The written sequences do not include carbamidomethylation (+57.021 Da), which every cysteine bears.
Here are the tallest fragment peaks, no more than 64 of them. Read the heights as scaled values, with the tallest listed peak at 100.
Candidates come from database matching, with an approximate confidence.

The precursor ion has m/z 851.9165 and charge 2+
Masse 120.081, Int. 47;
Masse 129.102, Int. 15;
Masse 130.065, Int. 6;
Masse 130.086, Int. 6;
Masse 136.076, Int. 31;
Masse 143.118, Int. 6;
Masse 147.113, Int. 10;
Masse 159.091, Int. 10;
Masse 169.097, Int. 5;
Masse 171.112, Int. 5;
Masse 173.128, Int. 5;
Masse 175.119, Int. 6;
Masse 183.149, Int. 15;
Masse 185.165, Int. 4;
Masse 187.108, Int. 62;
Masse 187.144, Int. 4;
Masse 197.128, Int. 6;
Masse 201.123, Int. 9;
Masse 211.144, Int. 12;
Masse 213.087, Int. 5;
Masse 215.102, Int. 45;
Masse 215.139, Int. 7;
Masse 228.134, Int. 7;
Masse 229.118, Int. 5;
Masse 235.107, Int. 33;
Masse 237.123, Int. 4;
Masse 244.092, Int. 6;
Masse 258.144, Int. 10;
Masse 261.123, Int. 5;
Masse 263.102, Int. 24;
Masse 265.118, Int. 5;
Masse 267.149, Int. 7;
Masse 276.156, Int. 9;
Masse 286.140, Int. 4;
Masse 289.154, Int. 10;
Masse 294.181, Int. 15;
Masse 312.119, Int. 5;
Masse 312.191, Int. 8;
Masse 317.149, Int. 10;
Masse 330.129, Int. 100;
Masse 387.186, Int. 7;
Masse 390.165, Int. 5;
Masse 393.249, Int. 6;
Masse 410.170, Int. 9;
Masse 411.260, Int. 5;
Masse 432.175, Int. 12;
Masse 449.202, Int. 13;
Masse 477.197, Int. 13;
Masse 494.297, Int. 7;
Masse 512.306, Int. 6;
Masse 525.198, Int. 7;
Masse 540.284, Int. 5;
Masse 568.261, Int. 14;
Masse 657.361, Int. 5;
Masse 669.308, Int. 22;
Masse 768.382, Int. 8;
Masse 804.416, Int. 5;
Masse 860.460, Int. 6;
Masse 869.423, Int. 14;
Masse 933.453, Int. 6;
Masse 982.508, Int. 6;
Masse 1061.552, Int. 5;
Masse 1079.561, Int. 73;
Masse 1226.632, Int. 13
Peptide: DVDFFPLTVTYEEK (confident, 99%)
Modifications: none; Chemical formula: C80H115N15O26; Monoisotopic mass: 1701.8138 Da; Mass error: +2.7 ppm; Cleavages seen: 11 of 13; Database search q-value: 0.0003; Precursor neutral mass: 1701.818 Da
Fragment assignments: 330.129 = b3 | 1079.561 = y9 | 187.108 = a2 | 120.081 = imm F | 215.102 = b2 | 235.107 = int DF-CO | 136.076 = imm Y | 263.102 = int DF | 669.308 = y5 | 129.102 = y1-H2O | 183.149 = int PL-CO | 294.181 = int PLT-H2O | 568.261 = y4 | 869.423 = y7 | 477.197 = b4 | 1226.632 = y10 | 449.202 = a4 | 211.144 = int PL | 258.144 = y2-H2O | 147.113 = y1 | 276.156 = y2 | 410.170 = int DFF | 201.123 = int TV | 312.191 = int PLT | 768.382 = y6 | 215.139 = int LT | 387.186 = y3-H2O | 130.086 = y1-NH3 | 512.306 = int PLTVT | 982.508 = y8 | 197.128 = int LT-H2O | 312.119 = b3-H2O | 265.118 = int TY | 1061.552 = y9-H2O | 411.260 = int PLTV | 540.284 = y9^2+ | 173.128 = int TV-CO | 187.144 = int LT-CO | 237.123 = int TY-CO

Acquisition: Protein cleavage by trypsin. The mass spectrometer used was Q Exactive, with HCD as the fragmentation method.